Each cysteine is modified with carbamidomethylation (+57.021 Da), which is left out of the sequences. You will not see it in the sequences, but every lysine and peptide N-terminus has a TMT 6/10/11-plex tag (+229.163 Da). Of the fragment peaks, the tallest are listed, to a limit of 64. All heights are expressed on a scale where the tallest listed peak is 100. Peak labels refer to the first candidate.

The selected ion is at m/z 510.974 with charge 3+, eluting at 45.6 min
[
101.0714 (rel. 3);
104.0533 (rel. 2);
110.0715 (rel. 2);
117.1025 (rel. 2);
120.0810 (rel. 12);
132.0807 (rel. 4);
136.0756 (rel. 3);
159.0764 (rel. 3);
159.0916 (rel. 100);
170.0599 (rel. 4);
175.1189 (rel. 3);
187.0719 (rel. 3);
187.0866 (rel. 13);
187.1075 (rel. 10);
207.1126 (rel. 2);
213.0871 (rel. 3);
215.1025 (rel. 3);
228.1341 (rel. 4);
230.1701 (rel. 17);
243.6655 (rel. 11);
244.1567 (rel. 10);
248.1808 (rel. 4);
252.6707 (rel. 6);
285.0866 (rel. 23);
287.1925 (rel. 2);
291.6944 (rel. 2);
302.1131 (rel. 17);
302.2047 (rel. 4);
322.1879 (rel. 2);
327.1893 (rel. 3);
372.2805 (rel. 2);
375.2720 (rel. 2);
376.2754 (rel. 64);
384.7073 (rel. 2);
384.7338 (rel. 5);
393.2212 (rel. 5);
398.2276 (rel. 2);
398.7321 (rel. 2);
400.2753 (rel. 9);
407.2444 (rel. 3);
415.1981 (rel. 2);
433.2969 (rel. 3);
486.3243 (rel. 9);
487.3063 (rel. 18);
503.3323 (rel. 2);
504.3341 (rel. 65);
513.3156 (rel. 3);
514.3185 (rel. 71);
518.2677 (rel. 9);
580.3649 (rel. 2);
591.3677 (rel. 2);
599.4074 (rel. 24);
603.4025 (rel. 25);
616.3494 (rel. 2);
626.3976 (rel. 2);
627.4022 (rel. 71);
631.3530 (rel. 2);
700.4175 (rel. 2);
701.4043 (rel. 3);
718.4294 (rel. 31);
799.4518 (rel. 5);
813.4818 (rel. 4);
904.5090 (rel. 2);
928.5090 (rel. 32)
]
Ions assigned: 376.2754 is y1, 504.3341 is y2, 252.6707 is y2(2+), 603.4025 is y3, 302.2047 is y3(2+), 718.4294 is y4, 904.5090 is y5, 287.1925 is b1, 400.2753 is b2, 514.3185 is b3, 627.4022 is b4, 813.4818 is b5, 928.5090 is b6, 487.3063 is y2-NH3, 244.1567 is y2-NH3(2+), 700.4175 is y4-H2O, 701.4043 is y4-NH3, 372.2805 is a2, 486.3243 is a3, 599.4074 is a4, 187.1075 is int DV-CO, 215.1025 is int DV, 228.1341 is int LN, 302.1131 is int WD, 415.1981 is int IWD, 101.0714 is imm Q, 159.0916 is imm W, 230.1701 is intact tag
ID: GLNIWDVQK - very strong, 99%
Modified residues: only the fixed ones
Elemental formula: C65[13C]8H117N15[15N]2O18
Explained intensity: 80%
Bond coverage: 8 of 8
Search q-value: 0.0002
Source protein: Leucine-binding protein domain-containing protein (DQK91_05260, A0A6P1ZKE0)
Location: 401-409
Organism: Oceanidesulfovibrio marinus
Neutral mass: 1529.900 Da

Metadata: The sample comes from Oceanidesulfovibrio marinus. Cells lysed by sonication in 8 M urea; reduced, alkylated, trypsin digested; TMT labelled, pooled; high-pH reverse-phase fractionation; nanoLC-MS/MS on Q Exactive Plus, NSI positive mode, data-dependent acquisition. Sample conditions: run type: fraction series; strain: CS1; material: cells. The proteins underwent trypsin digestion. Fragmentation: HCD; instrument: Q Exactive Plus.